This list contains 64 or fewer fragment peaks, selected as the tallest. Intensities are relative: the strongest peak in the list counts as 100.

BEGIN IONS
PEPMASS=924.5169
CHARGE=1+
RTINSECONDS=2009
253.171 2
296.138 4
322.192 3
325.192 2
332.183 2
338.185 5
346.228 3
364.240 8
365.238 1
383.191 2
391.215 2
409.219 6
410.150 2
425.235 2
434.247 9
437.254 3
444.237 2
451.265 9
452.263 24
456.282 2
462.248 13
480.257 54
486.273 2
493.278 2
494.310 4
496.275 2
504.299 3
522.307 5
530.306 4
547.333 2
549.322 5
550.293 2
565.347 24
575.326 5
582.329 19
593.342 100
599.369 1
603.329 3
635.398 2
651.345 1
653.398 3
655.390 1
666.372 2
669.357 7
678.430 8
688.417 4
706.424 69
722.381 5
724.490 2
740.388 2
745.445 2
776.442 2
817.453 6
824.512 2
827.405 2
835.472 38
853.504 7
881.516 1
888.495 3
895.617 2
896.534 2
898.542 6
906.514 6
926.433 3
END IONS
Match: ALASHLIEA
Estimated probability: 99%
Chemical formula: C41H69N11O13
Calculated mass: 923.5076 Da
Precursor error: +2.2 ppm
Explained intensity: 80%
Protein match: EH domain-containing protein 2 (EHD2, Q9NZN4)
Protein positions: 507-515
Taxon: Homo sapiens
Neutral mass: 923.510 Da
Residues the ladder does not order: A1-L2
Assigned peaks:
  296.138 int(ASH)
  325.192 b4-H2O
  332.183 y3
  338.185 int(SHL)
  364.240 int(HLI)
  365.238 int(HLI) iso1
  409.219 int(LASH)
  451.265 int(SHLI)
  452.263 a5
  462.248 b5-H2O
  480.257 b5
  493.278 int(HLIE)
  565.347 a6
  575.326 b6-H2O
  582.329 y5
  593.342 b6
  651.345 y6-H2O
  669.357 y6
  678.430 a7
  688.417 b7-H2O
  706.424 b7
  722.381 y7-H2O
  740.388 y7
  817.453 b8-H2O
  835.472 b8
  906.514 parent-H2O

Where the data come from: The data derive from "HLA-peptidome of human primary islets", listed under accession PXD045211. Species sampled: Homo sapiens. Sample conditions: material: pancreatic islets; clinical group: non-diabetic donor; treatment: none (untreated); extract: HLA class I-bound peptides (W6/32 immunoprecipitation). Enzyme field: none; sample not digested. The instrument in this experiment was timsTOF SCP.